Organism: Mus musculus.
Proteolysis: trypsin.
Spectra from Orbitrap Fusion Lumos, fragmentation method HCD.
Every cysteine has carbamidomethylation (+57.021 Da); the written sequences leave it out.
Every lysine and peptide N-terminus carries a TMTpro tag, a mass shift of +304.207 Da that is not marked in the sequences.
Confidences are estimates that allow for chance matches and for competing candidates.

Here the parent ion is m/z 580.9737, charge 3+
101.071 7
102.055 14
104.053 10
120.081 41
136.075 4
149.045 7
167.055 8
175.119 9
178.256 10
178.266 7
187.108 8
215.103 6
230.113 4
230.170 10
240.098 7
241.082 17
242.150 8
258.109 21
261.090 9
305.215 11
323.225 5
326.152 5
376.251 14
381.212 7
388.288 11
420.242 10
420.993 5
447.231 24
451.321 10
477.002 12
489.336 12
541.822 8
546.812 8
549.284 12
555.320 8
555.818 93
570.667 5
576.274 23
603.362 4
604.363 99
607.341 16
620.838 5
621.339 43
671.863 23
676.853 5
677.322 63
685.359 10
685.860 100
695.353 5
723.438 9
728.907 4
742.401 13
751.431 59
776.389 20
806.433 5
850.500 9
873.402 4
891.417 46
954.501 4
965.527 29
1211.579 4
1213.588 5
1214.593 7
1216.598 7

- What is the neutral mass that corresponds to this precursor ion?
  First m/z − 1.00728, then × 3: 1739.899 Da.

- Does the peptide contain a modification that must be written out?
  No modification to report.

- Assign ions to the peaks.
  102.06,immonium E
120.08,immonium F
175.12,y1
187.11,VD-CO internal
215.10,VD internal
305.22,intact tag
376.25,b1
447.23,y4
489.34,b2
576.27,y5
604.36,b3
677.32,y6
723.44,a4
751.43,b4
776.39,y7
850.50,b5
873.40,y8-H2O
891.42,y8
965.53,b6

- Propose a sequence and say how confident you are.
  AIDFVDVTESNAR [near certain]

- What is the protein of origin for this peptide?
  Glutamine amidotransferase-like class 1 domain-containing protein 1 (Gatd1, Q8BFQ8), residues 50 to 62.

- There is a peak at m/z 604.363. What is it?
  The ion observed at m/z 604.363 is b3. It represents the first 3 residues (AID), charge 1+.